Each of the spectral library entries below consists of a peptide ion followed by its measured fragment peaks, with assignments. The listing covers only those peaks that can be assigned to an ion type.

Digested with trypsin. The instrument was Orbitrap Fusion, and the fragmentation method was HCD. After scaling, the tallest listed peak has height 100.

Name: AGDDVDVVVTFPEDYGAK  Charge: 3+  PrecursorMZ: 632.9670
mz=201.123 int=13 <y2-NH3+>
mz=227.102 int=11 <PE internal>
mz=275.171 int=8 <y3+>
mz=342.129 int=16 <PED internal>
mz=390.182 int=33 <y7++>
mz=438.234 int=23 <y4+>
mz=553.261 int=11 <y5+>
mz=573.214 int=11 <b6+>
mz=672.282 int=20 <b7+>
mz=682.303 int=11 <y6+>
mz=771.350 int=15 <b8+>
mz=779.355 int=100 <y7+>
mz=926.423 int=22 <y8+>
mz=1027.470 int=25 <y9+>
mz=1126.536 int=12 <y10+>
Estimated probability: 99%

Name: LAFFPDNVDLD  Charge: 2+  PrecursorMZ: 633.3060
mz=120.081 int=42 <F immonium>
mz=134.045 int=23 <y1+>
mz=157.133 int=13 <a2+>
mz=185.128 int=32 <b2+>
mz=215.102 int=6 <VD internal>
mz=229.118 int=25 <y2-H2O+>
mz=247.128 int=37 <y2+>
mz=267.149 int=10 <FF-CO internal>
mz=295.144 int=6 <FF internal>
mz=327.130 int=22 <PDN internal>
mz=332.197 int=62 <b3+>
mz=426.198 int=16 <PDNV internal>
mz=451.270 int=19 <a4+>
mz=479.265 int=11 <b4+>
mz=541.225 int=100 <PDNVD internal>
mz=654.308 int=10 <PDNVDL internal>
mz=769.335 int=7 <y7-H2O+>
mz=787.346 int=20 <y7+>
mz=805.388 int=17 <b7+>
mz=904.452 int=7 <b8+>
mz=1019.482 int=25 <b9+>
Estimated probability: 99%

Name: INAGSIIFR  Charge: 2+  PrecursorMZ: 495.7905
mz=120.081 int=33 <F immonium>
mz=158.092 int=10 <y1-NH3+>
mz=173.128 int=5 <SI-CO internal>
mz=175.119 int=17 <y1+>
mz=183.112 int=17 <SI-H2O internal>
mz=186.087 int=7 <NA internal>
mz=200.139 int=8 <a2+>
mz=201.123 int=5 <SI internal>
mz=211.107 int=15 <b2-NH3+>
mz=228.134 int=44 <b2+>
mz=299.171 int=8 <b3+>
mz=305.160 int=5 <y2-NH3+>
mz=322.187 int=10 <y2+>
mz=435.271 int=20 <y3+>
mz=548.354 int=20 <y4+>
mz=635.386 int=27 <y5+>
mz=692.407 int=64 <y6+>
mz=763.444 int=100 <y7+>
mz=860.459 int=12 <y8-NH3+>
mz=877.485 int=44 <y8+>
Estimated probability: 99%

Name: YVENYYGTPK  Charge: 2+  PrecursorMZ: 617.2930
mz=129.102 int=9 <y1-H2O+>
mz=136.076 int=74 <Y immonium>
mz=147.113 int=11 <y1+>
mz=201.123 int=6 <VE-CO internal>
mz=229.118 int=6 <VE internal>
mz=235.144 int=100 <a2+>
mz=244.093 int=6 <EN internal>
mz=244.166 int=20 <y2+>
mz=263.139 int=29 <b2+>
mz=402.235 int=7 <y4+>
mz=565.299 int=9 <y5+>
mz=728.360 int=8 <y6+>
mz=842.406 int=10 <y7+>
mz=953.438 int=11 <y8-H2O+>
mz=971.447 int=58 <y8+>
mz=1070.514 int=8 <y9+>
Estimated probability: 99%